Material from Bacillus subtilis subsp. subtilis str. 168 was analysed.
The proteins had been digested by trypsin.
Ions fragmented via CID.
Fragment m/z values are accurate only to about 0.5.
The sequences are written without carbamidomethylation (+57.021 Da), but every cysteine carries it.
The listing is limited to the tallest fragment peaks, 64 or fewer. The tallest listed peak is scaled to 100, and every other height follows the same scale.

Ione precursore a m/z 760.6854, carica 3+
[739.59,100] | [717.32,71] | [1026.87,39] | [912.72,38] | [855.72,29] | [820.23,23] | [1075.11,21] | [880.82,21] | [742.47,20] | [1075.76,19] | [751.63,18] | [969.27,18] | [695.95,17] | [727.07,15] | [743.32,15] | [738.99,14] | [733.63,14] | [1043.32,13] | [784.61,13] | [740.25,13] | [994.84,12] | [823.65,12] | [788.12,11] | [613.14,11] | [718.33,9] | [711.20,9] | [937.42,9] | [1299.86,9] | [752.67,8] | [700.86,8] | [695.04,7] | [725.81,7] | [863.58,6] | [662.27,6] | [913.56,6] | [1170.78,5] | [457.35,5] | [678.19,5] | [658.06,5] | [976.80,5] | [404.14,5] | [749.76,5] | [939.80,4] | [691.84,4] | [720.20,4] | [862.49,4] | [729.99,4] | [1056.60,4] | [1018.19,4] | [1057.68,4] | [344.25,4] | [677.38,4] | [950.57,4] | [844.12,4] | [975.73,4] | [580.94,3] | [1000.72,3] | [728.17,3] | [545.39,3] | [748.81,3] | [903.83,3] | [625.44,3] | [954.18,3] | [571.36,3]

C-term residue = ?
That is arginine (R).

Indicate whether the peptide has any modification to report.
Yes, report oxidation on M13 and oxidation on M15.

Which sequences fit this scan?
MPDLNAADVEAAM[Oxidation]RM[Oxidation]VEGTAR, probability 99%

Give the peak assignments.
404.14 [y4+], 613.14 [y11++], 677.38 [y12++], 727.07 [y13++], 784.61 [y14++], 820.23 [y15++], 855.72 [y16++], 912.72 [y17++], 969.27 [y18++], 1026.87 [y19++], 1075.11 [y20++], 717.32 [y20+++], 344.25 [b3+], 457.35 [b4+], 571.36 [b5+], 1056.60 [b10+], 751.63 [b14++], 742.47 [b14-H2O++]